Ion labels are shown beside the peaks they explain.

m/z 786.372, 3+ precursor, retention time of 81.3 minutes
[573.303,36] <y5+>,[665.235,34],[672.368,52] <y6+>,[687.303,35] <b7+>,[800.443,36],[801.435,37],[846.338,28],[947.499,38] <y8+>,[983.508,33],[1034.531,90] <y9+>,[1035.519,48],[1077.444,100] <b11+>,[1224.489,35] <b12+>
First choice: DRPSSGSSSTDFVSFQVVDSPR - very likely, 90%
Modifications: none
Bonds covered: 7 of 21
Organism: Ramazzottius varieornatus
Measured neutral mass: 2356.094 Da

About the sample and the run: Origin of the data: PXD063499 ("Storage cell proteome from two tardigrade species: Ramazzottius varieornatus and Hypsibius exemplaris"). Species in the dataset: Ramazzottius varieornatus and Hypsibius exemplaris. Recorded for this sample: material: storage cells; treatment: starved 48 h. The protease here was trypsin. Fragmentation by HCD; spectra measured on Orbitrap Exploris 480.